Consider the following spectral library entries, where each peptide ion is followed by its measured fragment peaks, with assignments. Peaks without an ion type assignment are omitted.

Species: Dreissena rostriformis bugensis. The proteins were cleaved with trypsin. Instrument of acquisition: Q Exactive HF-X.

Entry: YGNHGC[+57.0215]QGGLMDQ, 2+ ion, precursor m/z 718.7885
101.072 ... 272 imm Q
104.053 ... 350 imm M
110.071 ... 515 imm H
129.066 ... 120 y_1-H2O
130.050 ... 594 y_1-NH3
136.076 ... 414 imm Y
147.077 ... 872 y_1
228.134 ... 177 int(GGL)
244.093 ... 320 y_2-H2O
245.076 ... 454 y_2-NH3
247.075 ... 201 int(MD)
262.104 ... 1000 y_2
393.146 ... 190 y_3
444.201 ... 149 a_4
466.176 ... 110 b_9(2+)
472.194 ... 175 b_4
529.219 ... 137 b_5
689.250 ... 234 b_6
817.301 ... 266 b_7
874.334 ... 171 b_8
914.328 ... 113 b_9-NH3
931.344 ... 807 b_9
1016.441 ... 462 a_10
1026.411 ... 122 b_10-H2O
1027.422 ... 178 b_10-NH3
1044.431 ... 752 b_10
1175.476 ... 213 b_11
Assignment confidence: 99%

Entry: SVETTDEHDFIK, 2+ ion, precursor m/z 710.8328
102.055 ... 98 imm E
110.071 ... 428 imm H
120.081 ... 137 imm F
129.102 ... 495 y_1-H2O
130.086 ... 177 y_1-NH3
147.113 ... 345 y_1
159.113 ... 1000 a_2
187.108 ... 438 b_2
260.197 ... 68 y_2
316.150 ... 95 b_3
407.266 ... 76 y_3
522.292 ... 106 y_4
608.777 ... 104 y_10-H2O(2+)
617.784 ... 59 y_10(2+)
659.346 ... 118 y_5
701.835 ... 56 p-H2O(2+)
788.388 ... 121 y_6
903.420 ... 152 y_7
1004.470 ... 184 y_8
1105.507 ... 245 y_9
1216.541 ... 101 y_10-H2O
1234.546 ... 127 y_10
Assignment confidence: 99%

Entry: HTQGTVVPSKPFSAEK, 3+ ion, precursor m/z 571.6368
101.071 ... 104 imm Q
102.055 ... 90 imm E
110.072 ... 467 imm H
120.081 ... 90 imm F
129.102 ... 1000 y_1-H2O
130.086 ... 178 y_1-NH3
147.113 ... 327 y_1
239.114 ... 103 b_2
258.145 ... 134 y_2-H2O
313.189 ... 99 int(PSK)
434.225 ... 67 y_4
495.765 ... 148 y_9(2+)
507.232 ... 116 b_5-H2O
525.240 ... 104 b_5
532.240 ... 62 int(PFSAE)
606.299 ... 211 b_6-H2O
624.311 ... 206 b_6
678.346 ... 385 y_6
705.367 ... 105 b_7-H2O
723.378 ... 109 b_7
893.471 ... 73 y_8
990.525 ... 272 y_9
Assignment confidence: 99%

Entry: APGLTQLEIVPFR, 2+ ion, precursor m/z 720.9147
120.081 ... 271 imm F
141.102 ... 314 a_2
155.082 ... 369 int(PG)
169.098 ... 240 b_2
175.119 ... 403 y_1
197.129 ... 88 int(VP)
215.139 ... 105 int(LT)
226.119 ... 583 b_3
230.113 ... 139 int(TQ)
242.150 ... 99 int(QL)
268.166 ... 323 int(PGL)
311.208 ... 436 a_4
339.203 ... 192 b_4
402.213 ... 190 y_3-NH3
419.241 ... 831 y_3
440.248 ... 101 b_5
518.309 ... 317 y_4
631.392 ... 345 y_5
685.400 ... 249 y_12(2+)
760.437 ... 612 y_6
873.522 ... 756 y_7
983.572 ... 104 y_8-H2O
984.570 ... 114 y_8-H2O+i
1001.574 ... 497 y_8
1102.627 ... 1000 y_9
1215.704 ... 122 y_10
1272.736 ... 412 y_11
Assignment confidence: 99%

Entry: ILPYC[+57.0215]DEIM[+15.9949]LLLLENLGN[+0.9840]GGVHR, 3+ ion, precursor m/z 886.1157
104.053 ... 143 imm M
136.076 ... 515 imm Y
175.119 ... 351 y_1
199.181 ... 1000 a_2
227.175 ... 707 b_2
525.289 ... 561 y_5
640.316 ... 256 y_6
697.336 ... 708 y_7
778.309 ... 320 int(PYC[+57.0215]DEI)
810.420 ... 237 y_8
924.469 ... 346 y_9
996.509 ... 212 y_18-H2O(2+)
1036.485 ... 508 y_10-NH3
1053.503 ... 288 y_10
1151.532 ... 368 b_9
1166.595 ... 360 y_11
1264.613 ... 204 b_10
1279.659 ... 184 y_12
Assignment confidence: 95%
Lower-ranked matches: ILP[+15.9949]YC[+57.0215]DEIMLLLLENLGN[+0.9840]GGVHR, probability 5%